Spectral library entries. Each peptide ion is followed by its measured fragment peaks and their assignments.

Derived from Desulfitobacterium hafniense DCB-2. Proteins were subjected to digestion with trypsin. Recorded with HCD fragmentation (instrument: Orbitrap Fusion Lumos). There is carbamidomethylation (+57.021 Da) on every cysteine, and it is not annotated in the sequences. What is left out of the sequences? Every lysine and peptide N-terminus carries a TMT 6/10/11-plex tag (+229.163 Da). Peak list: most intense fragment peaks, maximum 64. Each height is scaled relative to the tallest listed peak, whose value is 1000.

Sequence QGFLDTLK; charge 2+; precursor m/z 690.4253
- m=120.082 i=26 [imm F]
- m=173.151 i=114
- m=175.157 i=34
- m=176.161 i=66
- m=176.167 i=35
- m=177.103 i=25
- m=178.251 i=115
- m=178.257 i=24
- m=186.154 i=88
- m=188.161 i=83
- m=230.172 i=1000 [tag ion]
- m=230.179 i=83
- m=247.198 i=101
- m=318.184 i=22 [int(GFL)]
- m=330.169 i=22 [int(LDT)]
- m=330.237 i=282 [a1]
- m=330.273 i=21
- m=358.232 i=412 [b1]
- m=376.279 i=506 [y1]
- m=387.259 i=33 [a2]
- m=415.254 i=299 [b2]
- m=489.364 i=245 [y2]
- m=534.329 i=354 [a3]
- m=546.385 i=48
- m=562.324 i=391 [b3]
- m=572.402 i=21 [y3-18]
- m=590.413 i=717 [y3]
- m=647.414 i=79 [a4]
- m=668.412 i=42
- m=675.408 i=225 [b4]
- m=681.419 i=62 [p-18^2]
- m=681.911 i=131 [p-17^2]
- m=687.431 i=24 [y4-18]
- m=692.436 i=28
- m=705.440 i=317 [y4]
- m=718.452 i=40
- m=773.409 i=33 [b5-17]
- m=790.436 i=902 [b5]
- m=818.525 i=224 [y5]
- m=847.459 i=57
- m=863.489 i=63 [a6]
- m=868.496 i=24
- m=873.473 i=46 [b6-18]
- m=891.485 i=299 [b6]
- m=960.542 i=23
- m=965.595 i=120 [y6]
- m=976.575 i=100 [a7]
- m=986.559 i=59 [b7-18]
- m=1004.571 i=156 [b7]
- m=1022.615 i=473 [y7]
- m=1063.584 i=23
- m=1071.599 i=26
- m=1132.664 i=41
- m=1133.651 i=83
- m=1150.675 i=169
- m=1177.691 i=22
- m=1181.692 i=29
- m=1203.705 i=50
- m=1204.697 i=99
- m=1206.705 i=57
- m=1207.702 i=120
- m=1221.716 i=554
- m=1224.722 i=468
- m=1225.720 i=623
Match confidence: near certain, 99%

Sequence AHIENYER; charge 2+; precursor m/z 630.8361
- m=110.072 i=380 [imm H]
- m=116.072 i=90
- m=136.077 i=258 [imm Y]
- m=156.124 i=59
- m=158.094 i=117 [y1-17]
- m=159.135 i=55
- m=173.151 i=66
- m=175.121 i=771 [y1]
- m=176.161 i=52
- m=178.250 i=67
- m=186.155 i=55
- m=188.161 i=80
- m=209.105 i=105
- m=219.639 i=54
- m=223.157 i=235 [int(HI-28)]
- m=230.172 i=794 [tag ion]
- m=243.136 i=59 [int(IE)]
- m=244.095 i=76 [int(EN)]
- m=250.121 i=95 [int(NY-28)]
- m=251.153 i=173 [int(HI)]
- m=265.121 i=60 [int(YE-28)]
- m=269.127 i=86
- m=273.215 i=318 [a1]
- m=278.116 i=62 [int(NY)]
- m=280.143 i=93
- m=283.153 i=72
- m=287.138 i=81 [y2-17]
- m=293.116 i=70 [int(YE)]
- m=301.210 i=563 [b1]
- m=304.164 i=63 [y2]
- m=340.704 i=223 [b4^2]
- m=357.180 i=75 [int(IEN)]
- m=362.186 i=84
- m=383.728 i=81
- m=397.726 i=367 [b5^2]
- m=410.275 i=264 [a2]
- m=438.271 i=1000 [b2]
- m=450.202 i=97 [y3-17]
- m=467.229 i=100 [y3]
- m=494.240 i=55 [int(HIEN)]
- m=523.360 i=106 [a3]
- m=551.356 i=299 [b3]
- m=564.246 i=135 [y4-17]
- m=581.273 i=409 [y4]
- m=598.805 i=72
- m=652.405 i=59 [a4]
- m=680.399 i=282 [b4]
- m=710.316 i=274 [y5]
- m=766.448 i=67 [a5]
- m=786.349 i=59
- m=794.443 i=327 [b5]
- m=823.401 i=364 [y6]
- m=929.512 i=103 [a6]
- m=943.435 i=77 [y7-17]
- m=957.508 i=117 [b6]
- m=960.461 i=444 [y7]
- m=1031.499 i=289
- m=1058.554 i=52
- m=1085.512 i=147
- m=1088.520 i=151
- m=1102.536 i=675
- m=1103.536 i=835
- m=1105.546 i=596
- m=1106.544 i=658
Match confidence: near certain, 99%